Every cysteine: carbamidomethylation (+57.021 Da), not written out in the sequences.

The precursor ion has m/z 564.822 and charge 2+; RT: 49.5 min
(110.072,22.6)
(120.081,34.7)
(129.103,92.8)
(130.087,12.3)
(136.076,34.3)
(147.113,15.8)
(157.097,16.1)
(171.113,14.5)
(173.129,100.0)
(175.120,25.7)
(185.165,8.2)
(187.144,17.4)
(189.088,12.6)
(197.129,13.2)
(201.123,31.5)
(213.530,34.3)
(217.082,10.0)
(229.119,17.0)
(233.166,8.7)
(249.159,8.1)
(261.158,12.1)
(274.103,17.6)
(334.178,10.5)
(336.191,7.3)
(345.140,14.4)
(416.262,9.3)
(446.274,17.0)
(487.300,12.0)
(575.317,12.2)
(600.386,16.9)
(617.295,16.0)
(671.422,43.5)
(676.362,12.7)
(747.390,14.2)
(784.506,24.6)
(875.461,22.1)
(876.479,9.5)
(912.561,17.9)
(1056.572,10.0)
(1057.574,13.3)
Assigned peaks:
y1 +R 175.12
y4 +GAL 416.26
y5 +A 487.30
y6 +I 600.39
y7 +A 671.42
y8 +I 784.51
y10 +GA 912.56
b2 +SE 217.08
b3 +G 274.10
b4 +A 345.14
a2 189.09
Possible sequences: {"SEGAIAIAGALR": "99%"}
Modified residues: none | Theoretical neutral mass: 1127.6299 Da | Precursor neutral mass: 1127.629 Da

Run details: In terms of species, the sample is from Danio rerio. The sample was digested using trypsin. Instrument and fragmentation method: Q Exactive HF, HCD.